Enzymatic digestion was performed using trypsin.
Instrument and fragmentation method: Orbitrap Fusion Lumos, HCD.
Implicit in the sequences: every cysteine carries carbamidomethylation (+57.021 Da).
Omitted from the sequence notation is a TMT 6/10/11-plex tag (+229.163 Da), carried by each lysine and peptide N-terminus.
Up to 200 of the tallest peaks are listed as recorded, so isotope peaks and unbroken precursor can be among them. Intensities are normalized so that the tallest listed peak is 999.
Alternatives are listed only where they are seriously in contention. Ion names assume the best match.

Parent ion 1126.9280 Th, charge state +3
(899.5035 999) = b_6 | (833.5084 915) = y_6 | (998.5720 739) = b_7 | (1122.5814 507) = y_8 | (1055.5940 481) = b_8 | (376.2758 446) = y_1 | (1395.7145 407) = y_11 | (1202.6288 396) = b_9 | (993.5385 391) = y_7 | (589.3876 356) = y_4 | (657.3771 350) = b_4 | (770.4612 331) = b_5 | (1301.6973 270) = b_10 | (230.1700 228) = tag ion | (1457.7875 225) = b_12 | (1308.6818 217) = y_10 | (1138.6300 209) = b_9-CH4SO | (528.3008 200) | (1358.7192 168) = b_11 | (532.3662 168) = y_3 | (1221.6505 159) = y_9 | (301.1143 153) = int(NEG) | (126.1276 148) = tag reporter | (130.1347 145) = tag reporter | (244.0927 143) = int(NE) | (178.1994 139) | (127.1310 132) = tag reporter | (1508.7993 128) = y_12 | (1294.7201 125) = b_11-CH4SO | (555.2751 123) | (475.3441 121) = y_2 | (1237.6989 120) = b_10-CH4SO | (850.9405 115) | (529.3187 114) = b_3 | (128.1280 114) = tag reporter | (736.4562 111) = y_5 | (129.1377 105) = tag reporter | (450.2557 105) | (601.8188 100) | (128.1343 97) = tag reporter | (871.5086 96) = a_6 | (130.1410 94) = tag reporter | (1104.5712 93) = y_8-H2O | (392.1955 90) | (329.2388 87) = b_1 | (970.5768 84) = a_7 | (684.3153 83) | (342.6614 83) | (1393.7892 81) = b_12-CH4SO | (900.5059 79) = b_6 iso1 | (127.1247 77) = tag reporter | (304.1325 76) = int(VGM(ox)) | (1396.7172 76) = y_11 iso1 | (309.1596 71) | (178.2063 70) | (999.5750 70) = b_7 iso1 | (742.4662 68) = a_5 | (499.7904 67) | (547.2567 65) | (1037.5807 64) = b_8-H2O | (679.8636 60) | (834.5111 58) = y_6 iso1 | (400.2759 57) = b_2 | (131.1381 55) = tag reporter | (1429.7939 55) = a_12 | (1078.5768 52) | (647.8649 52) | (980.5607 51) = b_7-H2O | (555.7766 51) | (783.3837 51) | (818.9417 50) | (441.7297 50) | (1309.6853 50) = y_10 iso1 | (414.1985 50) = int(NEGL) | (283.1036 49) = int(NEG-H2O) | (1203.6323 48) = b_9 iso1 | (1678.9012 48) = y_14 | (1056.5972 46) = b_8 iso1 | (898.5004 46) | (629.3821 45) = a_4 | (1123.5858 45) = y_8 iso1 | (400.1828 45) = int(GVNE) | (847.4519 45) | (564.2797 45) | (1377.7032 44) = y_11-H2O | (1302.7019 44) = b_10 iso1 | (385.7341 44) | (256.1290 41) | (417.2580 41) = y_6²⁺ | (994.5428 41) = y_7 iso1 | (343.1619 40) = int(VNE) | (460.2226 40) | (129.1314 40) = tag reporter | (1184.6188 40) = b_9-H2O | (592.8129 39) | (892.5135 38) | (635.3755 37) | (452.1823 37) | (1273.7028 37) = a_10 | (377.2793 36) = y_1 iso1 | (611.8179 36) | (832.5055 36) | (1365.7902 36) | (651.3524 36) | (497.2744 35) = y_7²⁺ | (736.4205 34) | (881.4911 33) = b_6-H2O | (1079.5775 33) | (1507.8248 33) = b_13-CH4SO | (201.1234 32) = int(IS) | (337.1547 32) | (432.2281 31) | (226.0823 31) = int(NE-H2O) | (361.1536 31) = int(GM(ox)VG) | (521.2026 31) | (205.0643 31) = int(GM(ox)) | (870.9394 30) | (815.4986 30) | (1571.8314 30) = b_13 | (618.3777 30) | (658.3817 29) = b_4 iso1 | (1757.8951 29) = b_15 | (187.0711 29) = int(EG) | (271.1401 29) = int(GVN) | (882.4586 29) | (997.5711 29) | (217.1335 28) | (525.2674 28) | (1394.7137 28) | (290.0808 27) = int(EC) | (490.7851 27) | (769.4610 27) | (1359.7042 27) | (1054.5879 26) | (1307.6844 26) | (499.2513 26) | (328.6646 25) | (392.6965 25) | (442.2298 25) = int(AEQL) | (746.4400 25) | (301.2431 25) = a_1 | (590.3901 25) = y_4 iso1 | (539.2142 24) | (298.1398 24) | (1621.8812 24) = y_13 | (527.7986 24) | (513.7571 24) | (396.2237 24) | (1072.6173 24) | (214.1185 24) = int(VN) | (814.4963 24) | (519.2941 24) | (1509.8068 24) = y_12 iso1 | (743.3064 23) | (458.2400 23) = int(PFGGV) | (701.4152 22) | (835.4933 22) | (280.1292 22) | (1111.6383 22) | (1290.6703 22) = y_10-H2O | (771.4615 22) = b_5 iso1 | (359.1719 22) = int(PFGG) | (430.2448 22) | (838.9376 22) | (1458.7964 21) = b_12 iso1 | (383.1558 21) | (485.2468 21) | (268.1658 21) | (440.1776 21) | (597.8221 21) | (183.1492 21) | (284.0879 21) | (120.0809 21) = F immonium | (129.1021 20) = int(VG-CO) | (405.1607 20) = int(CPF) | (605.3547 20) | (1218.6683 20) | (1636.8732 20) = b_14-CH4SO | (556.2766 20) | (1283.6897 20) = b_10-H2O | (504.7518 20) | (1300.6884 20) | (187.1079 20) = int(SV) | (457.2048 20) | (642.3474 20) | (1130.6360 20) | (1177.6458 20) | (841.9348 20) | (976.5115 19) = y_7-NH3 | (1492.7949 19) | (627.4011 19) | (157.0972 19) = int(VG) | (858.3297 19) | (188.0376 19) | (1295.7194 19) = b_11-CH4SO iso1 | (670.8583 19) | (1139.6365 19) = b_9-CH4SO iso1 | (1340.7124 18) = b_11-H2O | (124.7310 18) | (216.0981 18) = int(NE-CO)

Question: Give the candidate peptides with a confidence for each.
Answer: VAEQLEVGM(ox)VGVNEGLISSVECPFGGVK (confidence 0.99)

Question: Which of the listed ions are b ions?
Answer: b1, b2, b3, b4, b5, b6, b7, b8, b9, b10, b11, b12, b13 and b15.

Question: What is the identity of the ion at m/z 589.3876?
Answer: For m/z 589.3876, the assignment is y_4: the last 4 residues (GGVK), charge 1+.

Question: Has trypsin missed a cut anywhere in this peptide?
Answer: No missed cleavages.

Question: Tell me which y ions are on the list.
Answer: y1, y2, y3, y4, y5, y6, y7, y8, y9, y10, y11, y12, y13 and y14.